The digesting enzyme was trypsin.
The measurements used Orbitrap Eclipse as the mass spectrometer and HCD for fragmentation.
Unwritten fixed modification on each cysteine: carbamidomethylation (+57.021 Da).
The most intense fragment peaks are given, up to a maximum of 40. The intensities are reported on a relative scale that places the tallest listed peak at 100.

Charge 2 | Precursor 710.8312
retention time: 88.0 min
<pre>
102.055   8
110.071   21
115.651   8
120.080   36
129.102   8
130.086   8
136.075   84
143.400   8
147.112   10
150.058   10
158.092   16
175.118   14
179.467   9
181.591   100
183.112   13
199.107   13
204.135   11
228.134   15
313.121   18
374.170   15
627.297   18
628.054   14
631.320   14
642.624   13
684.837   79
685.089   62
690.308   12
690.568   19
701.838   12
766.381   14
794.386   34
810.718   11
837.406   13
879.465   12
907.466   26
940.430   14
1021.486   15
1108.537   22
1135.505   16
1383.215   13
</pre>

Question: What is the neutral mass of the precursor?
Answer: (m/z − 1.00728) × 2 = 1419.648 Da.

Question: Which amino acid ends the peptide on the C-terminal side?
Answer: M, methionine.

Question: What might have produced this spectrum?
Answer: TRPEFYLNSYM
Estimated confidence: 0.99

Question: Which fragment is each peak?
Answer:
- 136.075: immonium Y
- 120.080: immonium F
- 794.386: b6
- 907.466: b7
- 1108.537: b9
- 313.121: y2
- 627.297: b10-H2O²⁺
- 374.170: internal PEF
- 631.320: b5
- 150.058: y1
- 102.055: immonium E

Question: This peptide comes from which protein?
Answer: Collagen alpha-3(VI) chain (COL6A3, P12111), residues 1076 to 1086.

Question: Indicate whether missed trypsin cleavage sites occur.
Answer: No.

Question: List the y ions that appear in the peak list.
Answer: y1 and y2.